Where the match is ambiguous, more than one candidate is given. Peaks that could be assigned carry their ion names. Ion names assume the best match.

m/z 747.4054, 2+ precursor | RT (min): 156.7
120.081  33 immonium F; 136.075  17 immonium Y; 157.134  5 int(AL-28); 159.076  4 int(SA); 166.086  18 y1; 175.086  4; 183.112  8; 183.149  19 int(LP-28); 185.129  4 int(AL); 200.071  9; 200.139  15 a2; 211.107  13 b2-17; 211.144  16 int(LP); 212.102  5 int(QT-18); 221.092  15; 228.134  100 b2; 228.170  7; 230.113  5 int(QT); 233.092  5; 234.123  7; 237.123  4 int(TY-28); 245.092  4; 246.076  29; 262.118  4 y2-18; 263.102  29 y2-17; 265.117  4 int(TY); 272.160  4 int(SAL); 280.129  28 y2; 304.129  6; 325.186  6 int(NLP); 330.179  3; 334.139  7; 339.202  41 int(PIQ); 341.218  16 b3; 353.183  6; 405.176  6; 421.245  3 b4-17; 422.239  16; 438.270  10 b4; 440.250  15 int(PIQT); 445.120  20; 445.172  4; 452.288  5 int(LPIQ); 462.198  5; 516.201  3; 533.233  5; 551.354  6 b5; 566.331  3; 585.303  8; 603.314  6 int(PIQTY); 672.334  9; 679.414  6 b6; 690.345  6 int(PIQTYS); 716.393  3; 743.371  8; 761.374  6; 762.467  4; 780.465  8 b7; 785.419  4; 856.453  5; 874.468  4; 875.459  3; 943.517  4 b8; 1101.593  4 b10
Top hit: INLPIQTYSALNF
Conf.: 0.99
Modified residues: none | Theoretical neutral mass: 1492.7926 Da | Explained intensity: 67% | Protein: Desmin (DES, P17661) | Taxon: Homo sapiens | Order not fixed by the main ion series: I1-N2, S9-A10

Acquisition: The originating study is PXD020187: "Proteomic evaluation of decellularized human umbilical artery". Source organism: Homo sapiens. Tissue solubilised in urea/thiourea/CHAPS buffer, filter-aided reduction, alkylation and trypsin digestion; nanoLC C18 (50 cm) 240 min gradient on Orbitrap Elite, positive ESI, top-10 HCD, label-free. The sample: material: umbilical artery; treatment: native (not decellularized). Proteins were subjected to digestion with trypsin. Fragmentation type: HCD.